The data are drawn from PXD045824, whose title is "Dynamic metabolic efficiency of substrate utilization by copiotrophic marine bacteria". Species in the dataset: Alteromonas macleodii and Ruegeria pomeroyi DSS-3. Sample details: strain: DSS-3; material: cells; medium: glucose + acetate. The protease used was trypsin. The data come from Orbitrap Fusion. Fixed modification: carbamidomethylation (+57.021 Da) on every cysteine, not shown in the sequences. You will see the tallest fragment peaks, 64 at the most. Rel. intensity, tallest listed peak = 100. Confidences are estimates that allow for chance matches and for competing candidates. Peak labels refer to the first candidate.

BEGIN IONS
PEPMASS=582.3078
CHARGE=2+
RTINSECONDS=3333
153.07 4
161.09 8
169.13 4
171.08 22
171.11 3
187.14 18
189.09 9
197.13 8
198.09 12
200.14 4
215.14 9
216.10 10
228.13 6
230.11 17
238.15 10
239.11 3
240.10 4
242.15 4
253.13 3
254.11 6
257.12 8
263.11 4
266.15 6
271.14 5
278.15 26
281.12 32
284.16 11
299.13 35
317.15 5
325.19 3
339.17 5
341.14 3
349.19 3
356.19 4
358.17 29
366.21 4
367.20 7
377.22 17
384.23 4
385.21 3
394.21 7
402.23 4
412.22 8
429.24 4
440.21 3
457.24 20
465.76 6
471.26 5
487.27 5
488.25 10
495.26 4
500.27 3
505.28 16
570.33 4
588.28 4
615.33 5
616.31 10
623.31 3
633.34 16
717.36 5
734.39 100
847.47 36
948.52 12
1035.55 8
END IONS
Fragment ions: 278.15 -> y2 +MK | 377.22 -> y3 +V | 505.28 -> y4 +Q | 633.34 -> y5 +Q | 734.39 -> y6 +T | 847.47 -> y7 +I | 948.52 -> y8 +T | 1035.55 -> y9 +S | 216.10 -> b3 +GAS | 317.15 -> b4 +T | 487.27 -> y4-H2O | 488.25 -> y4-NH3 | 616.31 -> y5-NH3 | 717.36 -> y6-NH3 | 465.76 -> y8-H2O++ | 198.09 -> b3-H2O | 299.13 -> b4-H2O | 412.22 -> b5-H2O | 161.09 -> int ST-CO | 171.08 -> int ST-H2O | 187.14 -> int TI-CO | 189.09 -> int ST | 197.13 -> int TI-H2O | 200.14 -> int QV-CO | 215.14 -> int TI | 228.13 -> int QV | 230.11 -> int TQ | 257.12 -> int QQ | 356.19 -> int QQV | 358.17 -> int TQQ | 457.24 -> int TQQV | 471.26 -> int ITQQ
Peptide: GASTITQQVMK (confident)
Elemental formula: C48H86N14O17S
Monoisotopic mass: 1162.6016 Da
Error: -0.5 ppm
Share of listed intensity explained: 75%
Bond coverage: 8 of 10
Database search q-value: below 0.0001
Order taken from the database: G1-A2, M10-K11